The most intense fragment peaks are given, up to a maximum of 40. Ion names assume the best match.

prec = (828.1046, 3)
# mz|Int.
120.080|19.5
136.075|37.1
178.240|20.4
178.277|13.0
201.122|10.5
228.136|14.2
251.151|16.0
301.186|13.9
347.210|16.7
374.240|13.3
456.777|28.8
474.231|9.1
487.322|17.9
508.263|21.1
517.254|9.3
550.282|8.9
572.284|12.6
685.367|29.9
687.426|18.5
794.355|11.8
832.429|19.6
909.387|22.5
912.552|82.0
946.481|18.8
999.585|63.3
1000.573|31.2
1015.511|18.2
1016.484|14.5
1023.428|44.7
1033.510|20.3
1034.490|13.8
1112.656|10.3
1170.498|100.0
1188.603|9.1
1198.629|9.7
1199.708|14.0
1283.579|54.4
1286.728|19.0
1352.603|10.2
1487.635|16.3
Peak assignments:
| m/z | ion |
|---|---|
| 374.240 | y3 |
| 487.322 | y4 |
| 912.552 | y8 |
| 456.777 | y8^2 |
| 999.585 | y9 |
| 1112.656 | y10 |
| 1199.708 | y11 |
| 1286.728 | y12 |
| 251.151 | b2 |
| 572.284 | b5 |
| 685.367 | b6 |
| 832.429 | b7 |
| 946.481 | b8 |
| 1033.510 | b9 |
| 517.254 | b9^2 |
| 1015.511 | b9-H2O |
| 1016.484 | b9-NH3 |
| 508.263 | b9-H2O^2 |
| 201.122 | internal SL |
| 228.136 | internal LN |
| 120.080 | Imm-F |
| 136.075 | Imm-Y |
Proposed peptides:
* IHSSFLFNSYSSLSPQSILNLK: confident
Modified residues: none | Monoisotopic mass: 2481.2904 Da | Mass error: +0.6 ppm | Explained intensity: 55% | Cleavages seen: 13 of 21 | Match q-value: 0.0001

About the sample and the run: Sample conditions: organism: Saccharomyces cerevisiae. Protease: trypsin. For these spectra the fragmentation method was HCD.